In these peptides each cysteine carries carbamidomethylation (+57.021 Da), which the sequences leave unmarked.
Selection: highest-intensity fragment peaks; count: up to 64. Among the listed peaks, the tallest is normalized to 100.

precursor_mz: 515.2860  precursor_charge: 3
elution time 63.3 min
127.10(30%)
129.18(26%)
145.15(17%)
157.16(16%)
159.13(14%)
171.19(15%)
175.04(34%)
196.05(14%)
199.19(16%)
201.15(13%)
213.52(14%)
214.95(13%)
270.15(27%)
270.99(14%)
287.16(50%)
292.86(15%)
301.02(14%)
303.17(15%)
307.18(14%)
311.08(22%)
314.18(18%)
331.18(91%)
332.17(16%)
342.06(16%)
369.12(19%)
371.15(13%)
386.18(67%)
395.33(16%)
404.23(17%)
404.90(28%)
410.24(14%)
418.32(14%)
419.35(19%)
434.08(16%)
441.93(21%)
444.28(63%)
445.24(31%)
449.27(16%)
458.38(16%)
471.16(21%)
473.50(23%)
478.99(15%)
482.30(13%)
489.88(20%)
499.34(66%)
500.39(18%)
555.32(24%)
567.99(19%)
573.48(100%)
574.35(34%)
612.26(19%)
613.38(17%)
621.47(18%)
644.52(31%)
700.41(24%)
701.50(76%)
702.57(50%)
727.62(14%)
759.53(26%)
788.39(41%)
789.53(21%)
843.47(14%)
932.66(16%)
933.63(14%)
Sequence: [Carbamyl]-DKVIIGSSGAELGVR [more likely than not] or DK[Carbamyl]VIIGSSGAELGVR [less likely]
These differ only in where the modification sits.
Annotation for the first candidate: {"b(1)": 159.13, "y(1)": 175.04, "b(2)-NH3": 270.15, "b(2)": 287.16, "y(3)-NH3": 314.18, "y(3)": 331.18, "b(3)": 386.18, "b(9)-H2O(2+)": 441.93, "y(4)": 444.28, "b(4)-NH3": 482.30, "b(4)": 499.34, "b(4)+i": 500.39, "y(5)-H2O": 555.32, "y(5)": 573.48, "y(5)+i": 574.35, "y(6)": 644.52, "y(7)": 701.50, "y(8)": 788.39, "y(8)+i": 789.53, "b(8)": 843.47}

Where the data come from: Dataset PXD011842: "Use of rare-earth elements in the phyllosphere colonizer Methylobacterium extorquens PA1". Organism(s): Methylorubrum extorquens PA1. Sample conditions: strain: PA1; material: bacterial cells. The proteins had been digested by trypsin. Instrument: Orbitrap Fusion (fragmentation by HCD). Expect fragment mass errors of up to 0.5 m/z.